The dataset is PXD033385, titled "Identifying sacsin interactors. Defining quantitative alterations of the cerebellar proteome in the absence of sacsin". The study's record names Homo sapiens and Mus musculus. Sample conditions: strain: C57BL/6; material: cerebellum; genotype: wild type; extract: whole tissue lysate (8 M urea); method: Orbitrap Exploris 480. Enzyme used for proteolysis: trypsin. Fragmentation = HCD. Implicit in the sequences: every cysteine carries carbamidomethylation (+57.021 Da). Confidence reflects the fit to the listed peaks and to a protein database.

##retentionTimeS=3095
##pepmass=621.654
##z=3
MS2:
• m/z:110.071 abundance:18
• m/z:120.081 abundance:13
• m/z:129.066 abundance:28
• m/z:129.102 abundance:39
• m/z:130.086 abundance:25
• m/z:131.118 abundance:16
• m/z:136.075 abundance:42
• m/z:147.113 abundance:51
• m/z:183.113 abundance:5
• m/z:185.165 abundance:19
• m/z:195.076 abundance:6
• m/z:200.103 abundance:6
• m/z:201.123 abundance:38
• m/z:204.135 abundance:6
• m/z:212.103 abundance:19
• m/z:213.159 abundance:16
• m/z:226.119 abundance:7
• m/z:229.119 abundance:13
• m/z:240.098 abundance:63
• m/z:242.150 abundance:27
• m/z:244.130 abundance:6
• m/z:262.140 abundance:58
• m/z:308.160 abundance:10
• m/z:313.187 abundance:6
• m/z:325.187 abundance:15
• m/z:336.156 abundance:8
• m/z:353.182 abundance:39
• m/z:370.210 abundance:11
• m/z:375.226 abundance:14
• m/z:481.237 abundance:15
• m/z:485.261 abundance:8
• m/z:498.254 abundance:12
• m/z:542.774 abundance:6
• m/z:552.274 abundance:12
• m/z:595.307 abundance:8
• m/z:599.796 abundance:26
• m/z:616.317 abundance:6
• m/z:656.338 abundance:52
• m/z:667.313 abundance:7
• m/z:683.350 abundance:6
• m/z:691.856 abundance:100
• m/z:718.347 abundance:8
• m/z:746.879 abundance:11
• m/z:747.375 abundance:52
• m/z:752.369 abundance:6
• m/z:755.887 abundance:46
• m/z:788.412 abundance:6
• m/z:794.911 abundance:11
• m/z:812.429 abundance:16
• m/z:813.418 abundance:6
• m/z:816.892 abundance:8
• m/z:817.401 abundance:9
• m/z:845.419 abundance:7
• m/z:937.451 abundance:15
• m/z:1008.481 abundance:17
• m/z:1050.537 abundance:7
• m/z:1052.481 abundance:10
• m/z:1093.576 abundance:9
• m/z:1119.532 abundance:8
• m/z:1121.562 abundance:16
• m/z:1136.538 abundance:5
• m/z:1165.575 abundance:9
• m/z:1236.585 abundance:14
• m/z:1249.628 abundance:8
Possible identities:
#1 [-18.0106]-EQLQALNDRFAGYIDK [40%]
#2 none of these [60%]
Identified fragments:
F immonium	120.081
int. AG	129.066
y_1-H2O	129.102
y_1-NH3	130.086
Y immonium	136.075
y_1	147.113
int. QA	200.103
int. ID-CO	201.123
a_2	212.103
int. ID	229.119
b_2	240.098
int. QL	242.150
y_2-H2O	244.130
y_2	262.140
int. LQA	313.187
a_3	325.187
b_3-NH3	336.156
b_3	353.182
int. QLQ	370.210
y_3	375.226
b_4	481.237
y_8 2+	485.261
y_9 2+	542.774
b_5	552.274
y_5	595.307
y_10 2+	599.796
y_11 2+	656.338
y_12 2+	691.856
y_13-H2O 2+	746.879
y_13-NH3 2+	747.375
y_13 2+	755.887
y_14 2+	812.429
y_7	813.418
b_9	1050.537